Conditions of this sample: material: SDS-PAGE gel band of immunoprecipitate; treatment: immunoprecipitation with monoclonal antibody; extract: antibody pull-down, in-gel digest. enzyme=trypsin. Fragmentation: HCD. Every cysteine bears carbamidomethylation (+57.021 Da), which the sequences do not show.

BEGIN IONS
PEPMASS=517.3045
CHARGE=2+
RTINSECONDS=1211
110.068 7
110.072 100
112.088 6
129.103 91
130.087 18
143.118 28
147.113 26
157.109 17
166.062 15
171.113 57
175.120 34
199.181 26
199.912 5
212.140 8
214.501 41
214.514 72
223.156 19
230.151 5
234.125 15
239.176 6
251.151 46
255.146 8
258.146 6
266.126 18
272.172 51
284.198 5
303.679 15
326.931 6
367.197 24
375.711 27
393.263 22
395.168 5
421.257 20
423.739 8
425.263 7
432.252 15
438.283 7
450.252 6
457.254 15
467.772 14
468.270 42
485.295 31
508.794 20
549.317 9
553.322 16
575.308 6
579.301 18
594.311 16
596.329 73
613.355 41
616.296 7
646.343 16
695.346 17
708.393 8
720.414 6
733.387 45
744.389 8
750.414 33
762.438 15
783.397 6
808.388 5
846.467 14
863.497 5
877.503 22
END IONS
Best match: VALHQGRPR (prob. 99%)
Modified residues: none; Elemental formula: C44H76N18O11; Precursor error: +0.3 ppm; Organism: Homo sapiens; Precursor neutral mass: 1032.594 Da
Peak assignments: {"110.072": "immonium H", "112.088": "immonium R-NH3", "143.118": "a2", "157.109": "y1-H2O", "171.113": "b2", "175.120": "y1", "223.156": "int LH-CO", "251.151": "int LH", "255.146": "y2-NH3", "266.126": "int HQ", "272.172": "y2", "284.198": "b3", "367.197": "y6-NH3++", "375.711": "y6++", "393.263": "a4", "421.257": "b4", "423.739": "y7-NH3++", "432.252": "y7++", "467.772": "y8++", "468.270": "y4-NH3", "485.295": "y4", "508.794": "parent-NH3++", "549.317": "b5", "596.329": "y5-NH3", "613.355": "y5", "733.387": "y6-NH3", "750.414": "y6", "762.438": "b7", "846.467": "y7-NH3", "863.497": "y7"}